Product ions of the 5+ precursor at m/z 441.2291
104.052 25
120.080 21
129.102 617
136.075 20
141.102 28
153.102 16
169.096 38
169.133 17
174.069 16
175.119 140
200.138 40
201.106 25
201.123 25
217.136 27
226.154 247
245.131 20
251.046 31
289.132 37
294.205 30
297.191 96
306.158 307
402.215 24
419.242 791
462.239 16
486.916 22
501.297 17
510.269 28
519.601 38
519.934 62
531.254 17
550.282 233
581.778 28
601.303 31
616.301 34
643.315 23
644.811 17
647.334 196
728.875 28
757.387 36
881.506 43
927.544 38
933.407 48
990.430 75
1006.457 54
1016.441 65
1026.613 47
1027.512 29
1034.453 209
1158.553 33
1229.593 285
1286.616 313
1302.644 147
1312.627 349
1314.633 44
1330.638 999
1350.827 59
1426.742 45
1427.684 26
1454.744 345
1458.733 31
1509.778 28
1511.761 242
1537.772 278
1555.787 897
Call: PKPAKPMSQMRMATPMLMR - 85%
Molecular formula: C93H164N28O23S5
Share of listed intensity explained: 47%
Bond coverage: 7 of 18
Neutral mass: 2201.109 Da
Residues whose order the peaks leave open: P1-K2, P3-A13
Assigned peaks:
- y1, 175.119
- y2, 306.158
- y3, 419.242
- y4, 550.282
- y5, 647.334
- b2, 226.154
- b13, 1454.744
- b14, 1555.787
- y2-NH3, 289.132
- y3-NH3, 402.215
- b3-H2O^2, 153.102
- b14-H2O, 1537.772
- a13, 1426.742
- internal PA-CO, 141.102
- internal PA, 169.096
- internal AK, 200.138
- internal ML-CO, 217.136
- internal ML, 245.131
- internal KPA, 297.191
- M immonium, 104.052

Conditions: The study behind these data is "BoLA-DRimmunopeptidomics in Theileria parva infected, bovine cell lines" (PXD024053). Organism of origin: Bos taurus. The samples were not digested with a protease.